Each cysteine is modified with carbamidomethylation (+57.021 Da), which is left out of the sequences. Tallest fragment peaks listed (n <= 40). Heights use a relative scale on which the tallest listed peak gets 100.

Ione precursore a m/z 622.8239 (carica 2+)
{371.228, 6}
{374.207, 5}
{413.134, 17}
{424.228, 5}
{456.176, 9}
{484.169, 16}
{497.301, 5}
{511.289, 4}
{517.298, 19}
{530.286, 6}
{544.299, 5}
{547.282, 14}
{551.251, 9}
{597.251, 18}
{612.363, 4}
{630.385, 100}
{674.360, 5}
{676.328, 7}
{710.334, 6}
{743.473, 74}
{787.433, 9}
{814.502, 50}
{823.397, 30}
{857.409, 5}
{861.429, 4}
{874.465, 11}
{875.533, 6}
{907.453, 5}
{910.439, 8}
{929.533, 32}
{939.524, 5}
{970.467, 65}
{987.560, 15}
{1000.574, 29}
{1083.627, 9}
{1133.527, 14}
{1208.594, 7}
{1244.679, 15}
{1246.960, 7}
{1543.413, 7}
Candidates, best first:
1. EDADALIEQLK [firm]
Formula: C53H89N13O21
Theoretical neutral mass: 1243.6296 Da
Matched intensity: 56%
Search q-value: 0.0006
Peak annotations:
{371.228, 6} <y(3)-17>
{374.207, 5} <n/a>
{413.134, 17} <b(4)-18>
{424.228, 5} <n/a>
{456.176, 9} <n/a>
{484.169, 16} <b(5)-18>
{497.301, 5} <n/a>
{511.289, 4} <n/a>
{517.298, 19} <y(4)>
{530.286, 6} <n/a>
{544.299, 5} <n/a>
{547.282, 14} <n/a>
{551.251, 9} <n/a>
{597.251, 18} <b(6)-18>
{612.363, 4} <y(5)-18>
{630.385, 100} <y(5)>
{674.360, 5} <n/a>
{676.328, 7} <n/a>
{710.334, 6} <b(7)-18>
{743.473, 74} <y(6)>
{787.433, 9} <n/a>
{814.502, 50} <y(7)>
{823.397, 30} <n/a>
{857.409, 5} <n/a>
{861.429, 4} <n/a>
{874.465, 11} <n/a>
{875.533, 6} <n/a>
{907.453, 5} <n/a>
{910.439, 8} <n/a>
{929.533, 32} <y(8)>
{939.524, 5} <n/a>
{970.467, 65} <n/a>
{987.560, 15} <n/a>
{1000.574, 29} <y(9)>
{1083.627, 9} <n/a>
{1133.527, 14} <n/a>
{1208.594, 7} <n/a>
{1244.679, 15} <n/a>
{1246.960, 7} <n/a>
{1543.413, 7} <n/a>
Apparently also in the isolation window: IYFFESDVAR/2 at m/z 623.81, with b(3) = 424.228, y(5) = 547.282, y(6) = 676.328, y(7) = 823.397, y(8) = 970.467, y(9) = 1133.527

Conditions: The sample was prepared from Phytophthora nicotianae. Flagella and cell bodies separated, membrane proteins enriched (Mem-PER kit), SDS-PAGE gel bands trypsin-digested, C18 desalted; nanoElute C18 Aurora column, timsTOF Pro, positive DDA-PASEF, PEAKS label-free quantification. Conditions of this sample: material: zoospore flagella membrane fraction; time: zoospore stage; medium: V8 liquid medium, then 2% water agar for 7 days, zoospores released in water; extract: membrane-enriched (Mem-PER), SDS-PAGE gel band in-gel tryptic digest. Enzymatic digestion was performed using trypsin. Instrument used: timsTOF Pro.